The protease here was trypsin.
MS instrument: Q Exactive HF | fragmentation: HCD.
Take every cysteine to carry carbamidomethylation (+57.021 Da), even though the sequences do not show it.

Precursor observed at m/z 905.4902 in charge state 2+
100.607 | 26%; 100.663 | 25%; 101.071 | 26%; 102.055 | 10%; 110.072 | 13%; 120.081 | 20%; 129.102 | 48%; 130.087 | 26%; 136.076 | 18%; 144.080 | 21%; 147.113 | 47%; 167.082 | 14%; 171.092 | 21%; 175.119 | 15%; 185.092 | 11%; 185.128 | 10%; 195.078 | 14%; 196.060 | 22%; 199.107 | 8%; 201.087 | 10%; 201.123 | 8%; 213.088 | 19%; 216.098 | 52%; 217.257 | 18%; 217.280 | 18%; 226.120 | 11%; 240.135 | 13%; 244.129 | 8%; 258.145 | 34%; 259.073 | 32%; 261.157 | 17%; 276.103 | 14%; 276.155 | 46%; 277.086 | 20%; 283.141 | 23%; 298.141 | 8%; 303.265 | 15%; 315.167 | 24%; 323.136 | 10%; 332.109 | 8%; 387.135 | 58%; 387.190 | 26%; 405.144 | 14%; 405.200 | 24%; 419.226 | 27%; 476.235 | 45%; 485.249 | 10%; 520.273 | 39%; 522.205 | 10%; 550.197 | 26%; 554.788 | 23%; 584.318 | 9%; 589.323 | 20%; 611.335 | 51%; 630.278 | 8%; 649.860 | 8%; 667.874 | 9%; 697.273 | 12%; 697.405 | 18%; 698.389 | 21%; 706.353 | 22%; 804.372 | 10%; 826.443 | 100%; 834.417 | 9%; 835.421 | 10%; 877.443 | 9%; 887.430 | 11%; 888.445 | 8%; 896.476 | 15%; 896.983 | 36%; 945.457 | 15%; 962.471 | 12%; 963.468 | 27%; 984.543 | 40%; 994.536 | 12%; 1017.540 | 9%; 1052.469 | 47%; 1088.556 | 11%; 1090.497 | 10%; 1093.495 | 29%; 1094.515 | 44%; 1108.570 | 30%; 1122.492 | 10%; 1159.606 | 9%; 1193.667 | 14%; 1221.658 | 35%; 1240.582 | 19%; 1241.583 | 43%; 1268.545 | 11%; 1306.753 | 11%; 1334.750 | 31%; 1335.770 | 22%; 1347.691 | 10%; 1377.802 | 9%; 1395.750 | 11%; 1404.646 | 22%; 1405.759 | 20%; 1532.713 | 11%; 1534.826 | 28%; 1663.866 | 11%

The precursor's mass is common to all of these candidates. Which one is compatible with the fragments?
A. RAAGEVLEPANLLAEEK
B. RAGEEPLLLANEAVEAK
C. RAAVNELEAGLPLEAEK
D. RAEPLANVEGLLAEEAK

RAAGEVLEPANLLAEEK, labeled A. The number of matched b and y ions is 20 for A, 2 for B, 10 for C and 5 for D.

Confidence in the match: very strong, 99%
What each peak is:
y1 147.11
y2 276.16
y3 405.20
y4 476.24
y5 589.32
y9 984.54
b5 485.25
b6 584.32
b7 697.41
b8 826.44
b10 994.54
b11 1108.57
b11(2+) 554.79
b12 1221.66
b12(2+) 611.34
b13 1334.75
b13(2+) 667.87
b14 1405.76
b15 1534.83
b16 1663.87
y1-H2O 129.10
y1-NH3 130.09
y2-H2O 258.15
y3-H2O 387.19
a12 1193.67
a13 1306.75
precursor-H2O(2+) 896.48
precursor-NH3(2+) 896.98
int PAN 283.14
int EPA 298.14
Imm-E 102.06